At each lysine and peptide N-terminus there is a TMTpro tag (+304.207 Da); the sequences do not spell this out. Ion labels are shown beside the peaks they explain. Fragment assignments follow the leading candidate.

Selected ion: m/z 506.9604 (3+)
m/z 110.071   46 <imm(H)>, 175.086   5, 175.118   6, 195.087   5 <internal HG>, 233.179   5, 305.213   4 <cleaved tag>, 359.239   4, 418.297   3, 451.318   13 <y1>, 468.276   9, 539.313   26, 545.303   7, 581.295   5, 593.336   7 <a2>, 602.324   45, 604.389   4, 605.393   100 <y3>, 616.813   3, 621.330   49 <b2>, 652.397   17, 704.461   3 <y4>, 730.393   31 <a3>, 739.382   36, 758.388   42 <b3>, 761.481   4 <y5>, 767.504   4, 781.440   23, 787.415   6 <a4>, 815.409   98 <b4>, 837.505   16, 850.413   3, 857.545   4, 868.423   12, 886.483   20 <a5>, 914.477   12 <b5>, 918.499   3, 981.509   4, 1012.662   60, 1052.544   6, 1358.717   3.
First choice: NW[Oxidation]HGVPGK
Conf.: moderate

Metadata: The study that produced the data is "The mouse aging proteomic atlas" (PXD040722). organism=Mus musculus. Tissue pulverised in liquid nitrogen; whole-tissue lysate in Laemmli buffer or low-soluble fraction after SDS/water washes; S-Trap trypsin digestion, TMT16plex labelling, high-pH RP fractionation; nano-LC C18 on Orbitrap Fusion Lumos, positive DDA. The sample: strain: C57BL/6J; genotype: wild type; mixed in run: ages 6, 15, 24 and 30 months. Protease used: trypsin. Run on Orbitrap Fusion Lumos.